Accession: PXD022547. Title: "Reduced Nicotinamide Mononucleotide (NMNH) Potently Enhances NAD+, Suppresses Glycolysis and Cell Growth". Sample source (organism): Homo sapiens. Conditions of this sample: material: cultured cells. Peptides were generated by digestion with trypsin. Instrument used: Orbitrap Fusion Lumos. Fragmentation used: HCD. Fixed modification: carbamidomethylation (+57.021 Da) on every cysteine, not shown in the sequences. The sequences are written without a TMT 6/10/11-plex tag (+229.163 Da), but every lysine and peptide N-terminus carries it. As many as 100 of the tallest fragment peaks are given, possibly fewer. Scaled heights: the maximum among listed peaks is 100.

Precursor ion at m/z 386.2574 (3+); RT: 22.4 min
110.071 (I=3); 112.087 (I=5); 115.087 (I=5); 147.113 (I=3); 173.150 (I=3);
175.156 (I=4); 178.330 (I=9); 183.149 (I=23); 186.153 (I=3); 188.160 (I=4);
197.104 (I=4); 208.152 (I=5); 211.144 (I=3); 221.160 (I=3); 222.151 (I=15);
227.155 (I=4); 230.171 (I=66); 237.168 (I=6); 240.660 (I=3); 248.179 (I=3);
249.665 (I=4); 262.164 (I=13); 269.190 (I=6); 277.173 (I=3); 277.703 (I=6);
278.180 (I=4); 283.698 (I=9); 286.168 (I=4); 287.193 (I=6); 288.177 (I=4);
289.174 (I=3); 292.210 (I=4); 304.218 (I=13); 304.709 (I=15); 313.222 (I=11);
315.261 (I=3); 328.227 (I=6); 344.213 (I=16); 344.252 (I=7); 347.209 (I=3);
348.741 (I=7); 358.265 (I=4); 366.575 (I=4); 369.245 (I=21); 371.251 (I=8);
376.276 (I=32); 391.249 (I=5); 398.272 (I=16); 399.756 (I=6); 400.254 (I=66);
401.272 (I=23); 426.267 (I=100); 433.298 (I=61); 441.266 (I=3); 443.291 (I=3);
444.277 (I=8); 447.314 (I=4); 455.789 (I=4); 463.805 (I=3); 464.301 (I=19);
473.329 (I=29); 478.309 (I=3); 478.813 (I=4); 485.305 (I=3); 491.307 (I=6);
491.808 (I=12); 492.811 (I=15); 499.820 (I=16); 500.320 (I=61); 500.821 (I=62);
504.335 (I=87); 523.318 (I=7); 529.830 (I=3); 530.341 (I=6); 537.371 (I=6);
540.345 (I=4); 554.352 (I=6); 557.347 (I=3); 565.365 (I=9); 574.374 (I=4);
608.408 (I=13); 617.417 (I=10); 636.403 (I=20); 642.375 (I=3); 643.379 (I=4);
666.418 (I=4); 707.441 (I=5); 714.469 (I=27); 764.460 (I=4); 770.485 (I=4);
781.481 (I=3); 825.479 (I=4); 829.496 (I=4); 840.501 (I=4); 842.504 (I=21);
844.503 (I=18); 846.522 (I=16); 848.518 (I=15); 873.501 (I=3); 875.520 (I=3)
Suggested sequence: GRPIAGK
Match probability: 99%
Monoisotopic mass: 1155.7494 Da | Matched intensity: 38% | Bond coverage: 6 of 6 | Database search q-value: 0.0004 | Stretches of unproven order: none
Identified fragments:
* 112.087 = R-NH3 immonium
* 222.151 = b2++
* 230.171 = cleaved tag
* 262.164 = b3-NH3++
* 287.193 = b1
* 358.265 = y1-H2O
* 376.276 = y1
* 391.249 = b6++
* 426.267 = b2-NH3
* 433.298 = y2
* 443.291 = b2
* 504.335 = y3
* 523.318 = b3-NH3
* 540.345 = b3
* 617.417 = y4
* 636.403 = b4-NH3
* 707.441 = b5-NH3
* 714.469 = y5
* 764.460 = b6-NH3
* 781.481 = b6